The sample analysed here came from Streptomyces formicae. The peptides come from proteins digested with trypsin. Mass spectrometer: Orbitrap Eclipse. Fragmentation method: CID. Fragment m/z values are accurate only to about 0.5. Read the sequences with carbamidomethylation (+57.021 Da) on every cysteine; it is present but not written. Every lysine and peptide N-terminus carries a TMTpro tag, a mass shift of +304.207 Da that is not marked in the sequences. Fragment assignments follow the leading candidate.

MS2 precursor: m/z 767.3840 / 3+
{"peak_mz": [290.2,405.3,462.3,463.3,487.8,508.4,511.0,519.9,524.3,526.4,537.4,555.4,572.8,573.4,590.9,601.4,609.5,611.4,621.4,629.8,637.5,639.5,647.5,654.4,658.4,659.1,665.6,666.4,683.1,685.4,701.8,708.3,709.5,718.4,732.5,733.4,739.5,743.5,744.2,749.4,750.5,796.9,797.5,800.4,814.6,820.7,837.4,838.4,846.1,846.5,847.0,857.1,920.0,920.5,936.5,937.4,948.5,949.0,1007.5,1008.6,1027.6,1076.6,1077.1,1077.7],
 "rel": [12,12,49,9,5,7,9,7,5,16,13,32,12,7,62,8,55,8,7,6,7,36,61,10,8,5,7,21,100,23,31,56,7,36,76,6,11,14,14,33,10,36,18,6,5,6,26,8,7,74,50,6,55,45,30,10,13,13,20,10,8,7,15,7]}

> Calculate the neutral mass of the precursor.
2299.130 Da, from (m/z − 1.00728) × 3.

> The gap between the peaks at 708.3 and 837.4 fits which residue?
The spacing comes out at 129.1. That corresponds to glutamate (E), residue mass 129.0.

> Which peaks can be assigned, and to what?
[(683.1, "b11++"), (732.5, "b12++"), (846.5, "b14++"), (590.9, "b9++"), (647.5, "b10++"), (708.3, "y6"), (609.5, "y5"), (920.0, "b15++"), (462.3, "y4"), (936.5, "y8"), (837.4, "y7"), (1007.5, "y9"), (948.5, "b16++"), (405.3, "y3"), (290.2, "y2"), (1008.6, "y9 M+1"), (937.4, "y8 M+1"), (463.3, "y4 M+1"), (838.4, "y7 M+1")]

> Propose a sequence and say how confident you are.
AM(+15.99)DADTLAALAVEVFGDDR - firm